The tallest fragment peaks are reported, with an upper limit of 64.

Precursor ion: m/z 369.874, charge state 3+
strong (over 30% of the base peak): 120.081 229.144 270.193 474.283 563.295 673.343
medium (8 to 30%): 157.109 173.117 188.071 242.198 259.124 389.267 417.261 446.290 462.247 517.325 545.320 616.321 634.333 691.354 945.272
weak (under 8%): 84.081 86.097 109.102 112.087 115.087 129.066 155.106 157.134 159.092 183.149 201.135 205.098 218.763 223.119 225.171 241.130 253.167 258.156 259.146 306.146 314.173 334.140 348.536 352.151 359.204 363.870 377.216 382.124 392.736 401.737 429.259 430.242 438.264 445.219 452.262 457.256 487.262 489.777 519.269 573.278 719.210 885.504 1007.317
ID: RLFGATRTW, probability 0.99
Intensity explained: 70% | Bonds covered: 7 of 8 | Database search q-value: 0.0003 | Taxon: Homo sapiens | Order not fixed by the main ion series: R1-L2
Assignments: 86.10 immonium L/I, 112.09 immonium R-NH3, 120.08 immonium F, 129.07 internal GA, 159.09 immonium W, 205.10 y1, 242.20 a2, 253.17 b2-NH3, 258.16 internal TR, 270.19 b2, 306.15 y2, 359.20 internal TRT, 363.87 p-H2O³⁺, 389.27 a3, 392.74 b7-H2O²⁺, 401.74 b7²⁺, 417.26 b3, 430.24 internal ATRT, 445.22 y3-NH3, 446.29 a4, 452.26 b8²⁺, 457.26 b4-NH3, 462.25 y3, 474.28 b4, 517.33 a5, 545.32 b5, 563.30 y4, 616.32 y5-H2O, 634.33 y5, 673.34 y6-H2O, 691.35 y6, 885.50 b8-H2O

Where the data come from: Origin (species): Homo sapiens. Sample conditions: extract: MHC class I immunoprecipitated peptides. No protease step here; the peptides were measured undigested. The mass spectrometer was orbitrap.